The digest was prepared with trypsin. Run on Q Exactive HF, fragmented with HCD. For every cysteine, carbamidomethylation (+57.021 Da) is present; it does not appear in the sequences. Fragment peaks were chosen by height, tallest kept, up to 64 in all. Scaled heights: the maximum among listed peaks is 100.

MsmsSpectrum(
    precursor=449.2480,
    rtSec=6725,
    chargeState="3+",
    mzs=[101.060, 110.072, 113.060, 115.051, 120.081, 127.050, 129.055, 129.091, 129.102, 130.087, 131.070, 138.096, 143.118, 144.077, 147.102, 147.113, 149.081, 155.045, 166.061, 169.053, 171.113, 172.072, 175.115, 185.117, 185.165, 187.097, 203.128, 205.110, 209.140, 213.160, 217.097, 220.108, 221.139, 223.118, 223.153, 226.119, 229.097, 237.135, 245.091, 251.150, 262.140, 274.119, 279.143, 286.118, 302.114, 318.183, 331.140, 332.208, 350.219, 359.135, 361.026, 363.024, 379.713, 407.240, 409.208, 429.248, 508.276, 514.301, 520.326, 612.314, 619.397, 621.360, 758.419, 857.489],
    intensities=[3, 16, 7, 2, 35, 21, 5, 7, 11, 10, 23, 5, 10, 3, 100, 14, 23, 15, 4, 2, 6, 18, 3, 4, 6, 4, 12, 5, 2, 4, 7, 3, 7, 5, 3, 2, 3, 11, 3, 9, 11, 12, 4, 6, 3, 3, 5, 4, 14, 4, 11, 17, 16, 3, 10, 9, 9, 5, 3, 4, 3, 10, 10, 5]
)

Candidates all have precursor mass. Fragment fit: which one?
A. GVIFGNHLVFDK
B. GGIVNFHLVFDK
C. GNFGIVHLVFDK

Candidate C: GNFGIVHLVFDK. b and y ions matched to peaks: 8 for A, 9 for B and 12 for C.

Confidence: 0.99
Fragment matches:
147.113: y1
262.140: y2
409.208: y3
205.110: y3 2+
508.276: y4
621.360: y5
758.419: y6
379.713: y6 2+
857.489: y7
429.248: y7 2+
514.301: y9 2+
172.072: b2
129.102: y1-H2O
130.087: y1-NH3
155.045: b2-NH3
302.114: b3-NH3
359.135: b4-NH3
144.077: a2
318.183: internal FGI
350.219: internal IVH
407.240: internal GIVH
110.072: imm. H
120.081: imm. F